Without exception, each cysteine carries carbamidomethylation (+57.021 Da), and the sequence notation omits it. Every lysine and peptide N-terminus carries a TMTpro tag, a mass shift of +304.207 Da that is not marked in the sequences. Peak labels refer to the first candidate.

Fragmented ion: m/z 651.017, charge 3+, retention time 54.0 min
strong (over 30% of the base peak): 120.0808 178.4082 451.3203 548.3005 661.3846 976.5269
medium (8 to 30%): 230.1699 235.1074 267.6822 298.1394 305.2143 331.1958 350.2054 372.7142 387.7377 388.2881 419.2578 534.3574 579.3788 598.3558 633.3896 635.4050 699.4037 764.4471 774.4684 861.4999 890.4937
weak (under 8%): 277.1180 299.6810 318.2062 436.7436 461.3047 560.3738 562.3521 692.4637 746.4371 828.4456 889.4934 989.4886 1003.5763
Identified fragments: 451.3203 is y(1) +K, 598.3558 is y(2) +M(ox), 299.6810 is y(2)++, 699.4037 is y(3) +T, 350.2054 is y(3)++, 828.4456 is y(4) +E, 419.2578 is b(1) +N, 548.3005 is b(2) +E, 661.3846 is b(3) +I, 774.4684 is b(4) +L, 861.4999 is b(5) +S, 976.5269 is b(6) +D, 534.3574 is y(2)-CH4SO, 267.6822 is y(2)-CH4SO++, 635.4050 is y(3)-CH4SO, 318.2062 is y(3)-CH4SO++, 764.4471 is y(4)-CH4SO, 633.3896 is a(3), 277.1180 is internal-FE, 120.0808 is immonium F, 305.2143 is whole tag
Suggested sequence: NEILSDFETM(ox)K (very strong)
Calculated mass: 1950.0265 Da; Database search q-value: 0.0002; Species: Homo sapiens

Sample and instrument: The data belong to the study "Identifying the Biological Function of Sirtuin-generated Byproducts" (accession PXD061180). Sample organism: Homo sapiens. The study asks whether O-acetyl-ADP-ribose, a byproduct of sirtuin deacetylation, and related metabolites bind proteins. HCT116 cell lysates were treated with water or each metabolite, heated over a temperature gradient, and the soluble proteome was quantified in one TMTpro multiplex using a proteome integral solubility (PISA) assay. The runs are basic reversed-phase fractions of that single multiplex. Sample details: strain: HCT116; material: cell lysate; extract: soluble fraction after 48-58 °C heat gradient; multiplexed treatments: water control, O-acetyl-ADP-ribose, ADP-ribose, nicotinamide, NAD, AMP (1 mM each). Proteolysis was carried out with trypsin. Instrument: Orbitrap Fusion Lumos; fragmentation: HCD.